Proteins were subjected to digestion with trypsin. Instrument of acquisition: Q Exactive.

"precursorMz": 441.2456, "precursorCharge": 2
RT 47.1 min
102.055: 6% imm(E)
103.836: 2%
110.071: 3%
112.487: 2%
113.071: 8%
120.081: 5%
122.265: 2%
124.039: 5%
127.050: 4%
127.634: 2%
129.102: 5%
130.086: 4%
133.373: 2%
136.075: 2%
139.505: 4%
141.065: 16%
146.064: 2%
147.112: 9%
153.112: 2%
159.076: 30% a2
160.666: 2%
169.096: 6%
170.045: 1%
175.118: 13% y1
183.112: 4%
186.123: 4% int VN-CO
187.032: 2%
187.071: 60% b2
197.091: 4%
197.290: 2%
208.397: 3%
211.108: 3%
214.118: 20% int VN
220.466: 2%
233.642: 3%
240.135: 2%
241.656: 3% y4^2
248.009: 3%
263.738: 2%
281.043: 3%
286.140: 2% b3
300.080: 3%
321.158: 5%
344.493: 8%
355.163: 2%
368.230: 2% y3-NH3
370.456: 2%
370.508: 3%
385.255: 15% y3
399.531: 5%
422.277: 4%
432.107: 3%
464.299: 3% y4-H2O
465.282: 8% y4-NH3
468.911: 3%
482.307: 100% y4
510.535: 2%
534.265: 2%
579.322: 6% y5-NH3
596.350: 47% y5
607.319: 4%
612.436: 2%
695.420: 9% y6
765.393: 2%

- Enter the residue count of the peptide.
  Residues: 8.

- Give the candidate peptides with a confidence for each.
  GEVNPPLR
Match confidence: 99%

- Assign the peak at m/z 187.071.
  mz=187.071; ion=b2; description=the first 2 residues (GE), charge 1+

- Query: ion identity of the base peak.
  Assignment for m/z 482.307: y4, i.e. the last 4 residues (PPLR), charge 1+.